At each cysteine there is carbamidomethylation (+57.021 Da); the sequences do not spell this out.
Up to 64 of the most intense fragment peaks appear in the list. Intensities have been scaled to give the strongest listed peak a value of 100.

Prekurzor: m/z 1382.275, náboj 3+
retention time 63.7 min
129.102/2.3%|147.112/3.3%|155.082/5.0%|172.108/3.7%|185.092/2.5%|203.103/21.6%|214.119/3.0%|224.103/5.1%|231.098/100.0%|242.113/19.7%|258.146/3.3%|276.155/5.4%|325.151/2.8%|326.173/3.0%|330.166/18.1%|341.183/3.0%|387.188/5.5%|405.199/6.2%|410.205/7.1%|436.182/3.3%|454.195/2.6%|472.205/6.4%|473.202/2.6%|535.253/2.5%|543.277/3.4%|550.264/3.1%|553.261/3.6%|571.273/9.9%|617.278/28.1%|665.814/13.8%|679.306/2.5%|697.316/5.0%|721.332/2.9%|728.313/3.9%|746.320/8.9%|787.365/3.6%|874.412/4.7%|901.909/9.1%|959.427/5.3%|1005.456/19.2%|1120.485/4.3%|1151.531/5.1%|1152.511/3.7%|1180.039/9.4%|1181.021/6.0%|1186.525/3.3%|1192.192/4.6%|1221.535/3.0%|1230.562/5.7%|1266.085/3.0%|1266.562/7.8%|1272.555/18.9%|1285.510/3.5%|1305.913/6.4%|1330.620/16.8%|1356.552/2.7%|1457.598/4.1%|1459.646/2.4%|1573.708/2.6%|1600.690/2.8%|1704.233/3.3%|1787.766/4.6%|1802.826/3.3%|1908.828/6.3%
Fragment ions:
| m/z | ion |
|---|---|
| 147.11 | y1 +K |
| 276.16 | y2 +E |
| 405.20 | y3 +E |
| 203.10 | y3^2+ |
| 617.28 | y5 +PD |
| 746.32 | y6 +E |
| 874.41 | y7 +K |
| 1005.46 | y8 +M |
| 1120.49 | y9 +D |
| 1330.62 | y11 +PL |
| 665.81 | y11^2+ |
| 1573.71 | y13 +NE |
| 787.37 | y13^2+ |
| 1802.83 | y15 +TQ |
| 901.91 | y15^2+ |
| 959.43 | y16^2+ +D |
| 1151.53 | y20^2+ |
| 1180.04 | y21^2+ +G |
| 1230.56 | y22^2+ +T |
| 1266.09 | y23^2+ +A |
| 1787.77 | y33^2+ |
| 1272.56 | y36^3+ +PGS |
| 231.10 | b2 +TE |
| 330.17 | b3 +V |
| 571.27 | b6 +PGS |
| 129.10 | y1-H2O |
| 258.15 | y2-H2O |
| 387.19 | y3-H2O |
| 728.31 | y6-H2O |
| 721.33 | y12-H2O^2+ |
| 553.26 | b6-H2O |
| 543.28 | a6 |
| 155.08 | PG internal |
| 185.09 | SP internal |
| 224.10 | PGS-H2O internal |
| 242.11 | PGS internal |
| 326.17 | EVP internal |
| 341.18 | VPGS internal |
| 410.21 | PGSPA internal |
| 473.20 | TQNE internal |
Candidate: TEVPGSPAGTEGNCQEATGPSTVDTQNEPLDMKEPDEEK - near certain
Mods: only the fixed ones; Explained intensity: 81%; Bond coverage: 19 of 38; Residues the ladder does not order: T1-E2, P4-S6, P7-E16, P20-V23, T25-Q26, N27-E28, P29-L30, P35-D36

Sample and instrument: The study covers Homo sapiens and Mus musculus. Experimental condition: material: pancreatic islets. Proteolysis was carried out with trypsin. Spectra from Q Exactive, fragmentation method HCD.